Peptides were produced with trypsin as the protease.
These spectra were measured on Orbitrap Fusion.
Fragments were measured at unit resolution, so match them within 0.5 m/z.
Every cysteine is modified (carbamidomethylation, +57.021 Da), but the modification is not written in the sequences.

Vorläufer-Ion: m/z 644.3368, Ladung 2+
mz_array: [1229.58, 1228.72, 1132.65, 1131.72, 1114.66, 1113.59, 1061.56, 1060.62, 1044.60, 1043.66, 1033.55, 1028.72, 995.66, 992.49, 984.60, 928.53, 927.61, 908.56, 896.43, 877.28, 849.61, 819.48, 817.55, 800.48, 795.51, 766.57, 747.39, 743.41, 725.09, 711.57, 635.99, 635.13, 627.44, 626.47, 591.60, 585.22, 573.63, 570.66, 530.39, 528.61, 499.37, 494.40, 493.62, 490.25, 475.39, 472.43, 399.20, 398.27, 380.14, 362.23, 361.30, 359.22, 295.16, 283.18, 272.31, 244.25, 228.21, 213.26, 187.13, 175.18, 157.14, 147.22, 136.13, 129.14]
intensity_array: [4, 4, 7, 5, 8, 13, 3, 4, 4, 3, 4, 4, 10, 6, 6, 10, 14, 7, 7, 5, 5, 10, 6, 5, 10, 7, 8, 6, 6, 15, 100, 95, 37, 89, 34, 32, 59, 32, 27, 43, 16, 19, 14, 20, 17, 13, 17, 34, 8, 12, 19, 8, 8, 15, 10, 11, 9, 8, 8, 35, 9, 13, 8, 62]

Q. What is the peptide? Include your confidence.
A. RAQILESEGER
Match probability: 0.99

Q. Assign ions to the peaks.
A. parent-18^2 at 635.13, a1 at 129.14, y1 at 175.18, y4 at 490.25, y3 at 361.30, b6 at 711.57, b8 at 927.61, b10 at 1113.59, b8+i at 928.53, y7 at 819.48, y1-18 at 157.14, b2 at 228.21, b9 at 984.60, y10 at 1131.72, y9 at 1060.62, y9-17 at 1043.66, y9+i at 1061.56

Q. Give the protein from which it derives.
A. (thale cress) hypothetical protein (AT9943_LOCUS16861, A0A7G2F177), residues 226 to 236; it is shared, with other genes numbering 6.

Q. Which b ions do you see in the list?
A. b2, b6, b8, b9 and b10.

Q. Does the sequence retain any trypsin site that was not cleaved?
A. The number of missed sites is 1: after R1.

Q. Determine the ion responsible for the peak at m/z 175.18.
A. m/z 175.18 is assigned as y1, that is, the last residue (R), charge 1+.